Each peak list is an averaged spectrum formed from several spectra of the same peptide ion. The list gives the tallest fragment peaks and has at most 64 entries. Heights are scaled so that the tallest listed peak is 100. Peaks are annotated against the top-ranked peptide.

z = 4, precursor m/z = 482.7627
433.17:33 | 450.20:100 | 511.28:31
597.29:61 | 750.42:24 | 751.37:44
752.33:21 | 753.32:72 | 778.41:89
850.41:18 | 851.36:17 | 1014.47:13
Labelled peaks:
* 450.20 = y3 +QFR
* 597.29 = y4 +F
* 751.37 = y6 +GP
* 850.41 = y7 +V
* 511.28 = b5
* 778.41 = b8 +PAV
* 433.17 = y3-NH3
* 750.42 = a8
* 752.33 = y6 iso1
Interpretation: RPVTGPAVHYVGPFQFR
Reliability: fairly high, 90%
Molecular formula: C91H134N26O21; Monoisotopic mass: 1927.0217 Da; Explained intensity: 80%; Backbone bonds with an ion: 6 of 16; Stretches of unproven order: R1-G5, P6-V8, H9-Y10, G12-P13, Q15-R17

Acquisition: The analysed material came from Zea mays. Fragmentation = HCD. Expect fragment mass errors of up to 0.5 m/z.